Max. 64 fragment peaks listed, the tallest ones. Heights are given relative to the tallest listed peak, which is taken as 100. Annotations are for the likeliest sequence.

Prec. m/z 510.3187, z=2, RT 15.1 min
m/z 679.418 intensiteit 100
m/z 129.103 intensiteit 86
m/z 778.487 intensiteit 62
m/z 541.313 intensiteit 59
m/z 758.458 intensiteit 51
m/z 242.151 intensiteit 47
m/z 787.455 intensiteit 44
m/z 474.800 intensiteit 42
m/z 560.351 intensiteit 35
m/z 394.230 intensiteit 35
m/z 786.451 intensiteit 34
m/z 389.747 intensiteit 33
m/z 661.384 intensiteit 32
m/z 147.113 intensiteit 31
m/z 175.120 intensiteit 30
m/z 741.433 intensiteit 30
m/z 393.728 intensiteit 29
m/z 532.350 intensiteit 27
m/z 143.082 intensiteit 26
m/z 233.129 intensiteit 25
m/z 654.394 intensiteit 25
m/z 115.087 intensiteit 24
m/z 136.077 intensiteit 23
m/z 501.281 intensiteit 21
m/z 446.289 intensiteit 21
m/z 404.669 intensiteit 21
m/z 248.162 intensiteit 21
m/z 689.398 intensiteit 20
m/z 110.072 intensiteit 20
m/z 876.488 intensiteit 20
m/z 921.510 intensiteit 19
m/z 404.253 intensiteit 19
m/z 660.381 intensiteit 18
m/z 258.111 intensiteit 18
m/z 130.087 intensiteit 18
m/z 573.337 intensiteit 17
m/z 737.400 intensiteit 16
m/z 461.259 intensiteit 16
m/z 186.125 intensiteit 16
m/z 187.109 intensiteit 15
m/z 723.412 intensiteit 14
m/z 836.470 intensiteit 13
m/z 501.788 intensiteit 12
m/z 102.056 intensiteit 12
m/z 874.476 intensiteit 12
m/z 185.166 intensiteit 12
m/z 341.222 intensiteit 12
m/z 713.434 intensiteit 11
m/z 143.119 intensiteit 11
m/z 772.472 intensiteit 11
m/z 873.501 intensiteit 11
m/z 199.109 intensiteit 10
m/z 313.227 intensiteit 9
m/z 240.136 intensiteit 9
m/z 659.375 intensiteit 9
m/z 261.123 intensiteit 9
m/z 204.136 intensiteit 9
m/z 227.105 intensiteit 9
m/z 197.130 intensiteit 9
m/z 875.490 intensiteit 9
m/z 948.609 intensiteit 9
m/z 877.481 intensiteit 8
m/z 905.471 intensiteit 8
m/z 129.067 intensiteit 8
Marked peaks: y1 +K (147.113), y2 +T (248.162), y4 +GV (404.253), y5 +K (532.350), y6 +F (679.418), y7 +V (778.487), y7 2+ (389.747), y8 2+ +L (446.289), y9 2+ +G (474.800), b2 +AG (129.067), b3 +L (242.151), b4 +V (341.222), b8 (772.472), y1-H2O (129.103), y1-NH3 (130.087), a4 (313.227)
Assignment: AGLVFKGVTK (near certain)
Calculated mass: 1018.6175 Da
Intensity explained: 37%
Backbone bonds with an ion: 8 of 9
Protein: ABC transporter (DEACI_4028, A0A8S0Y4S8)
Species: Acididesulfobacillus acetoxydans
Probably mixed in: RLAAELSPEGLSKR (3+, m/z 509.63): y1 (175.120), b5 (541.313), y5 (560.351), b6 (654.394), y6 (689.398), b7 (741.433), y7 (786.451)

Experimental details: Origin (species): Acididesulfobacillus acetoxydans. Conditions of this sample: strain: DSM 29876; material: cells; medium: anoxic basal medium with glycerol and yeast extract; time: mid-exponential phase; treatment: sulfate as electron acceptor (20 mM sulfate). Enzyme used for proteolysis: trypsin. Setup: Orbitrap Exploris 480, HCD.